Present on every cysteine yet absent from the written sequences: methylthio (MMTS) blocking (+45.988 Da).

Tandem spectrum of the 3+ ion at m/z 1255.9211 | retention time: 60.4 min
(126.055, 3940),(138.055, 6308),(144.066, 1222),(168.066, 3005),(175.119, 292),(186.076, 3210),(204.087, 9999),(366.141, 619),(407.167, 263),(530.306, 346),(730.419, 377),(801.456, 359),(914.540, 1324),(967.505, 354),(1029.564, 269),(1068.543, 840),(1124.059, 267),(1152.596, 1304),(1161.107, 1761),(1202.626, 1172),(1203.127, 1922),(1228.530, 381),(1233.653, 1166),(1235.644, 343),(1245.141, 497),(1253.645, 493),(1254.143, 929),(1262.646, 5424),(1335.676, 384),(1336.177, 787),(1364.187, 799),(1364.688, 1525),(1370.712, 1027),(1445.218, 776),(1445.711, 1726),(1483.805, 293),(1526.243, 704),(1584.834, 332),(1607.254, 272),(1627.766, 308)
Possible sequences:
#1 LFQPN[Glycan:HexNAc4Hex3Fuc1]HTIHGFDLASINIQR	0.90
Modified residues: an N-glycan of composition HexNAc4Hex3Fuc1 on N5; Chemical formula: C161H253N35O68; Theoretical neutral mass: 3764.7415 Da; Matched intensity: 77%; Bonds covered: 10 of 19; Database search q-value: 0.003; Observed mass: 3764.741 Da; Order not shown by the fragments: L1-H6, G10-F11, S15-I16, N17-Q19
Fragment ions: 204.087 [HexNAc]; 138.055 [HexNAc fragment]; 1262.646 [Y1++]; 186.076 [HexNAc-H2O]; 168.066 [HexNAc-2H2O]; 1161.107 [Y0++]; 1445.711 [Y3++ M+1]; 1364.688 [Y2++ M+1]; 914.540 [y8]; 144.066 [HexNAc fragment]; 1233.653 [y11]; 1370.712 [y12]; 1364.187 [Y2++]; 1336.177 [Y1+Fuc++ M+1]; 1445.218 [Y3++]; 1526.243 [Y4++]; 366.141 [HexHexNAc]; 1335.676 [Y1+Fuc++]; 730.419 [y6]; 801.456 [y7]; 530.306 [y4]; 1584.834 [y14]; 1483.805 [y13]; 175.119 [y1]; 1607.254 [Y5++]; 1029.564 [y9]

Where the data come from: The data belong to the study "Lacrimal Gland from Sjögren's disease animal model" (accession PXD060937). The biological source of the sample is Mus musculus. The sample: material: lacrimal gland; strain: NOR/LtJ (NOD-derived); health: Sjögren's disease model (dry eye); time: 38 weeks of age; extract: urea lysate, S-Trap tryptic digest. The digesting enzyme was trypsin. Acquired on Orbitrap Fusion ETD with HCD.